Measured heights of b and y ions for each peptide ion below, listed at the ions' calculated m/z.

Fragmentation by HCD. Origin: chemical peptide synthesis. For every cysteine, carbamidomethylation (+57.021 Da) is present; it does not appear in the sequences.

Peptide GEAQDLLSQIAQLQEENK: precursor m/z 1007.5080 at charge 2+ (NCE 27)
- 1628.85 : 11 [y14]
- 1624.82 : 1 [b15]
- 1513.82 : 10 [y13]
- 1495.78 : 5 [b14]
- 1400.74 : 46 [y12]
- 1367.72 : 9 [b13]
- 1287.65 : 100 [y11]
- 1254.63 : 7 [b12]
- 1200.62 : 28 [y10]
- 1126.57 : 9 [b11]
- 1072.56 : 40 [y9]
- 1055.54 : 25 [b10]
- 959.48 : 83 [y8]
- 942.45 : 16 [b9]
- 914.48 : 5 [y16^2]
- 888.44 : 32 [y7]
- 878.96 : 4 [y15^2]
- 814.39 : 12 [b8]
- 760.38 : 37 [y6]
- 727.36 : 32 [b7]
- 647.30 : 32 [y5]
- 614.28 : 28 [b6]
- 519.24 : 27 [y4]
- 501.19 : 12 [b5]
- 390.20 : 12 [y3]
- 386.17 : 7 [b4]
- 261.16 : 14 [y2]
- 258.11 : 9 [b3]
- 187.07 : 9 [b2]
- 147.11 : 4 [y1]

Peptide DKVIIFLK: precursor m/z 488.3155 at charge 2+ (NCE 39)
- 732.50 : 59 [y6]
- 716.43 : 9 [b6]
- 633.43 : 67 [y5]
- 569.37 : 13 [b5]
- 520.35 : 49 [y4]
- 456.28 : 21 [b4]
- 430.80 : 6 [y7^2]
- 407.27 : 100 [y3]
- 343.20 : 51 [b3]
- 260.20 : 83 [y2]
- 244.13 : 64 [b2]
- 147.11 : 99 [y1]

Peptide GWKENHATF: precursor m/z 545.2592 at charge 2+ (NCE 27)
- 924.43 : 10 [b8]
- 846.41 : 70 [y7]
- 823.38 : 55 [b7]
- 752.35 : 30 [b6]
- 718.32 : 35 [y6]
- 589.27 : 20 [y5]
- 516.75 : 10 [y8^2]
- 501.25 : 15 [b4]
- 462.72 : 100 [b8^2]
- 423.71 : 35 [y7^2]
- 412.20 : 60 [b7^2]
- 376.68 : 25 [b6^2]
- 372.20 : 10 [b3]
- 338.17 : 10 [y3]
- 267.13 : 75 [y2]
- 244.11 : 45 [b2]
- 166.09 : 35 [y1]

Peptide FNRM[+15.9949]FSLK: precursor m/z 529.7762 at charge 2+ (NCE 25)
- 912.44 : 100 [b7]
- 799.36 : 40 [b6]
- 797.43 : 5 [y6]
- 712.32 : 11 [b5]
- 641.33 : 5 [y5]
- 565.26 : 5 [b4]
- 494.30 : 7 [y4]
- 456.72 : 6 [b7^2]
- 456.24 : 11 [y7^2]
- 418.22 : 9 [b3]
- 400.18 : 14 [b6^2]
- 399.22 : 4 [y6^2]
- 347.23 : 15 [y3]
- 262.12 : 4 [b2]
- 260.20 : 31 [y2]
- 147.11 : 88 [y1]

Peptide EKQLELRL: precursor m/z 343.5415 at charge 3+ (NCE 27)
- 771.47 : 3 [y6]
- 643.41 : 5 [y5]
- 530.33 : 48 [y4]
- 499.29 : 3 [b4]
- 401.29 : 100 [y3]
- 386.20 : 9 [b3]
- 288.20 : 45 [y2]
- 258.14 : 4 [b2]
- 201.15 : 2 [y3^2]
- 132.10 : 6 [y1]

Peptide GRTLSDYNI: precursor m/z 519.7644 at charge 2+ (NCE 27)
- 907.43 : 70 [b8]
- 793.38 : 63 [b7]
- 630.32 : 100 [b6]
- 515.29 : 13 [b5]
- 454.22 : 4 [b8^2]
- 428.26 : 15 [b4]
- 409.21 : 2 [y3]
- 397.20 : 8 [b7^2]
- 315.66 : 3 [b6^2]
- 315.18 : 2 [b3]
- 246.14 : 20 [y2]
- 214.13 : 2 [b2]
- 132.10 : 26 [y1]

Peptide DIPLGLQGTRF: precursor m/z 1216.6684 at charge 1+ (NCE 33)
- 1101.64 : 100 [y10]
- 1051.59 : 7 [b10]
- 988.56 : 14 [y9]
- 778.42 : 4 [y7]
- 721.40 : 1 [y6]
- 609.36 : 4 [b6]
- 608.32 : 4 [y5]
- 496.28 : 7 [b5]
- 480.26 : 5 [y4]
- 423.24 : 2 [y3]
- 326.17 : 3 [b3]
- 322.19 : 3 [y2]
- 229.12 : 1 [b2]

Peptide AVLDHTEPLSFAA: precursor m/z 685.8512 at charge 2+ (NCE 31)
- 1210.61 : 12 [b11]
- 1063.54 : 54 [b10]
- 976.51 : 35 [b9]
- 863.43 : 11 [b8]
- 766.37 : 100 [b7]
- 637.33 : 22 [b6]
- 605.81 : 4 [b11^2]
- 605.33 : 11 [y6]
- 536.28 : 15 [b5]
- 532.27 : 26 [b10^2]
- 508.28 : 9 [y5]
- 488.76 : 6 [b9^2]
- 432.22 : 29 [b8^2]
- 395.19 : 5 [y4]
- 383.69 : 2 [b7^2]
- 308.16 : 11 [y3]
- 284.20 : 2 [b3]
- 171.11 : 18 [b2]
- 161.09 : 55 [y2]

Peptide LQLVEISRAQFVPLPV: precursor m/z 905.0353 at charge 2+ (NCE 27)
- 1594.93 : 18 [b14]
- 1567.92 : 3 [y14]
- 1454.84 : 2 [y13]
- 1384.79 : 48 [b12]
- 1355.77 : 3 [y12]
- 1285.73 : 8 [b11]
- 1226.73 : 1 [y11]
- 1138.66 : 4 [b10]
- 1113.64 : 3 [y10]
- 1026.61 : 1 [y9]
- 1010.60 : 2 [b9]
- 939.56 : 3 [b8]
- 870.51 : 1 [y8]
- 797.97 : 1 [b14^2]
- 741.43 : 4 [b13^2]
- 692.90 : 5 [b12^2]
- 643.37 : 10 [b11^2]
- 569.83 : 5 [b10^2]
- 524.34 : 5 [y5]
- 454.30 : 2 [b4]
- 425.28 : 23 [y4]
- 355.23 : 4 [b3]
- 328.22 : 2 [y3]
- 242.15 : 8 [b2]
- 215.14 : 100 [y2]

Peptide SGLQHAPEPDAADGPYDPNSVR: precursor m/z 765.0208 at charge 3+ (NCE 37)
- 1190.54 : 1 [y11]
- 1174.55 : 1 [b12]
- 1119.51 : 6 [y10]
- 1103.51 : 2 [b11]
- 1032.47 : 3 [b10]
- 1004.48 : 13 [y9]
- 947.46 : 10 [y8]
- 850.41 : 8 [y7]
- 820.39 : 15 [b8]
- 691.35 : 2 [b7]
- 687.34 : 12 [y6]
- 594.30 : 28 [b6]
- 572.32 : 100 [y5]
- 552.26 : 3 [b11^2]
- 523.26 : 10 [b5]
- 516.74 : 2 [b10^2]
- 475.26 : 2 [y4]
- 474.23 : 4 [y8^2]
- 410.70 : 1 [b8^2]
- 386.20 : 1 [b4]
- 361.22 : 2 [y3]
- 286.66 : 1 [y5^2]
- 274.19 : 2 [y2]
- 258.14 : 2 [b3]
- 175.12 : 7 [y1]

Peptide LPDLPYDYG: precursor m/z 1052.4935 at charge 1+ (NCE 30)
- 977.46 : 3 [b8]
- 939.41 : 7 [y8]
- 814.40 : 16 [b7]
- 727.33 : 12 [y6]
- 699.37 : 5 [b6]
- 614.25 : 84 [y5]
- 536.31 : 5 [b5]
- 517.19 : 5 [y4]
- 439.26 : 29 [b4]
- 354.13 : 4 [y3]
- 326.17 : 100 [b3]
- 239.10 : 7 [y2]
- 211.14 : 9 [b2]

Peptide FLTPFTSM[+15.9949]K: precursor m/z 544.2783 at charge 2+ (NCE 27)
- 940.48 : 4 [y8]
- 827.40 : 65 [y7]
- 726.35 : 100 [y6]
- 629.30 : 9 [y5]
- 482.23 : 7 [y4]
- 414.20 : 41 [y7^2]
- 381.18 : 4 [y3]
- 363.68 : 30 [y6^2]
- 362.21 : 31 [b3]
- 315.15 : 1 [y5^2]
- 294.15 : 2 [y2]
- 261.16 : 70 [b2]
- 147.11 : 1 [y1]

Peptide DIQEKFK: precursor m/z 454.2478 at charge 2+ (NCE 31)
- 792.46 : 1 [y6]
- 761.38 : 6 [b6]
- 679.38 : 100 [y5]
- 551.32 : 44 [y4]
- 486.22 : 4 [b4]
- 422.28 : 22 [y3]
- 396.73 : 23 [y6^2]
- 357.18 : 10 [b3]
- 340.19 : 11 [y5^2]
- 294.18 : 30 [y2]
- 229.12 : 29 [b2]
- 147.11 : 19 [y1]